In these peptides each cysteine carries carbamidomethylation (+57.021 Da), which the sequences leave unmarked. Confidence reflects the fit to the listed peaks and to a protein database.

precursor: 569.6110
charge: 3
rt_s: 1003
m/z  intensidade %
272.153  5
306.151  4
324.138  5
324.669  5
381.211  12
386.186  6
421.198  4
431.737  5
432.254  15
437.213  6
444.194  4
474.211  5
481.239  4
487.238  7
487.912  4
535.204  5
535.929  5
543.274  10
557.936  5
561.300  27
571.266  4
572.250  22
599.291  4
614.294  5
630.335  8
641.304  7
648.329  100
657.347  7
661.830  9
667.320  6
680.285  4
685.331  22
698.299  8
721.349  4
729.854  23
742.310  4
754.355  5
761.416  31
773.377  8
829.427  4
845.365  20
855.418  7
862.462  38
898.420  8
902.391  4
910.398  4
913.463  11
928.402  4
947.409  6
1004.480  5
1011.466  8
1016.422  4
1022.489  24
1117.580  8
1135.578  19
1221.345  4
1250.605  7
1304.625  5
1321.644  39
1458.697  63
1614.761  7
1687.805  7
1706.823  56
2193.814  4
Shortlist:
1) TFHADICTLSEKER (99%)
Calculated monoisotopic mass: 1705.8094 Da; Mass error: +1.1 ppm; Bonds covered: 11 of 13; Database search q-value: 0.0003; Specificity: one end was not made by the enzyme; Residues whose order the peaks leave open: K12-R14
Peak annotations: [(324.669, "y5(2+)"), (381.211, "y6(2+)"), (386.186, "b3"), (431.737, "y7(2+)"), (432.254, "y3"), (437.213, "HADI internal"), (535.929, "y13(3+)"), (561.300, "y4"), (572.250, "b5"), (648.329, "y5"), (667.320, "b6-18"), (685.331, "b6"), (729.854, "y12(2+)"), (761.416, "y6"), (845.365, "b7"), (862.462, "y7"), (928.402, "b8-18"), (1004.480, "y8-18"), (1022.489, "y8"), (1135.578, "y9"), (1250.605, "y10"), (1304.625, "y11-17"), (1321.644, "y11"), (1458.697, "y12"), (1706.823, "precursor")]

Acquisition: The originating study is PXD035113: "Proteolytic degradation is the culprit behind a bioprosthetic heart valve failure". The sample derives from Homo sapiens. Digested with trypsin. MS instrument: maXis.